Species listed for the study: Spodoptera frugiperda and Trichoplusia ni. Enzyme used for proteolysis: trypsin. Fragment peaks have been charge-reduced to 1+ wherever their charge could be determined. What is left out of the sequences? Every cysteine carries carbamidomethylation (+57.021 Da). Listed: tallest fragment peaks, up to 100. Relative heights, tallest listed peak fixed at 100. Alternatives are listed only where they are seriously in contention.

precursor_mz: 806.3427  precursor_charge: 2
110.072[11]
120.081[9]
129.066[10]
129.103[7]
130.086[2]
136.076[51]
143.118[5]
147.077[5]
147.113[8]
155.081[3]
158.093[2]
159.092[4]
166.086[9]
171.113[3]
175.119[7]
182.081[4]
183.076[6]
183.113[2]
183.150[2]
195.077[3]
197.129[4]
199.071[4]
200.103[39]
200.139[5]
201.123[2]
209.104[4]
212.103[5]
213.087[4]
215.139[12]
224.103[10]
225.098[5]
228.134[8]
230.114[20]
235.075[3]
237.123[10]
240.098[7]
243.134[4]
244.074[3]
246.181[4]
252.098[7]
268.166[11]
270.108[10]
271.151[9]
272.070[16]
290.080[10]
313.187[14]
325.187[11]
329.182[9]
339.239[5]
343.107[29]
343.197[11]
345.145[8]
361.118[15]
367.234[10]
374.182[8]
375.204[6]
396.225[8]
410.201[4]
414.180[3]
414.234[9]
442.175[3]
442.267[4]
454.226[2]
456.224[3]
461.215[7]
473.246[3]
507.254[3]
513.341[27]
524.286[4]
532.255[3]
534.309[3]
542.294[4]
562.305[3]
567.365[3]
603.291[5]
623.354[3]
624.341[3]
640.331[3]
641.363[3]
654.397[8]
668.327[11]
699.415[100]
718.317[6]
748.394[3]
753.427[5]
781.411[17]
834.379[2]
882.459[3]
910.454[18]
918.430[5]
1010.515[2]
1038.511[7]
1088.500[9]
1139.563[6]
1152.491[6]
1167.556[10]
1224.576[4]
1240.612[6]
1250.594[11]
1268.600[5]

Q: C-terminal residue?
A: Phenylalanine, symbol F.

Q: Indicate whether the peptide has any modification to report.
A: Yes. Modification list: oxidation on M6.

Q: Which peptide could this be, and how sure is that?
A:
  ECAVSM(ox)SIDAASHAF: confident

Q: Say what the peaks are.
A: 166.09 = y1, 237.12 = y2, 374.18 = y3, 461.22 = y4, 532.26 = y5, 603.29 = y6, 718.32 = y7, 918.43 = y9, 1152.49 = y11, 290.08 = b2, 361.12 = b3, 1088.50 = y11-CH4SO, 272.07 = b2-H2O, 343.11 = b3-H2O, 442.18 = b4-H2O, 110.07 = immonium H, 120.08 = immonium F

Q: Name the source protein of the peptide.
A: Protein numb isoform X1 (LOC118265470, A0A9R0CYY9, Spodoptera frugiperda), residues 215 to 229 (shared; other genes: 2).

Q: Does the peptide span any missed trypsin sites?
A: None.

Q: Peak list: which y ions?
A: y1, y2, y3, y4, y5, y6, y7, y9 and y11.

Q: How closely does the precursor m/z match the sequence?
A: Computed m/z 806.3425, giving +0.2 ppm error.